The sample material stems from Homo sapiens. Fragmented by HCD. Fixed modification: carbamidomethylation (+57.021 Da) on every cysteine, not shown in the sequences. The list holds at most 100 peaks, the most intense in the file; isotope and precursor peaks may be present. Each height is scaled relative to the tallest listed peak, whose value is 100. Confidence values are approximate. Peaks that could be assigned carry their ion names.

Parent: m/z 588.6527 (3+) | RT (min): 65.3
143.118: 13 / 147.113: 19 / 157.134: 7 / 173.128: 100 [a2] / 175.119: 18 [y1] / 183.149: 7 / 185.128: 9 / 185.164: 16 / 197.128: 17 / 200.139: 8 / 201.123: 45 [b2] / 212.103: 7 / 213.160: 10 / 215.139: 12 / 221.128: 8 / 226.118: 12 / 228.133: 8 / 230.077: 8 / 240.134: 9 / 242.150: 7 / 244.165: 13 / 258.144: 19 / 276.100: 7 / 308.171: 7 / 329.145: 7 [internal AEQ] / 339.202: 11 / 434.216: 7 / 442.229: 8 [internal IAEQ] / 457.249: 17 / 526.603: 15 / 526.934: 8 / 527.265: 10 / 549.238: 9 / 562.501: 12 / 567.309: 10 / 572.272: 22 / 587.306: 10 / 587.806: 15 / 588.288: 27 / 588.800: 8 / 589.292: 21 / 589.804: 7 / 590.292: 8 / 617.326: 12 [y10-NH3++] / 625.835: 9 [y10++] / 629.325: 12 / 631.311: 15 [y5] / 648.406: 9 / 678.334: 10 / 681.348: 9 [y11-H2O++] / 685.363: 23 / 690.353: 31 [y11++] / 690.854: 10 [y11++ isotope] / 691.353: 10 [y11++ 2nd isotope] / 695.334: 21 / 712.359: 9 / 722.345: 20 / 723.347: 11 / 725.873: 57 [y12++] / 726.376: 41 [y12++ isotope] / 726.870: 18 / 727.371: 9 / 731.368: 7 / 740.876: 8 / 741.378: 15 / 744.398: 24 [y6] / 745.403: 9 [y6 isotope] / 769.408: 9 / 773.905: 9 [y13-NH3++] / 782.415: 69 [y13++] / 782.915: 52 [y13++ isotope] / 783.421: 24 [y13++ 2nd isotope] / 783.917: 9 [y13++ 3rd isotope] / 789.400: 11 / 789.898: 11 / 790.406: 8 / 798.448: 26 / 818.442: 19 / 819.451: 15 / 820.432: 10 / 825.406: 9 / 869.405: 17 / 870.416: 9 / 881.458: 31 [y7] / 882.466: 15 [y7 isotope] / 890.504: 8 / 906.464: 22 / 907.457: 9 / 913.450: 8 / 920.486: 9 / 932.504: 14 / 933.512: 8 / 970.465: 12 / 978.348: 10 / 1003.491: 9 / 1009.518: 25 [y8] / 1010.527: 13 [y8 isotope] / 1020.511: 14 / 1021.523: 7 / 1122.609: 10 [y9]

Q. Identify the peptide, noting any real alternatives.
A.
1. TVIAEQIQHLQEQAR (0.99)

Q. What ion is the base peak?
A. m/z 173.128 = a2; the first 2 residues (TV), charge 1+, minus CO.

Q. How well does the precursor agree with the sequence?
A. Calculated m/z 588.6515 implies an error of +2.1 ppm.

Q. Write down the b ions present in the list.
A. b2.

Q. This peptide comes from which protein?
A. Uncharacterized protein C1orf50 (C1orf50, Q9BV19), residues 79 to 93.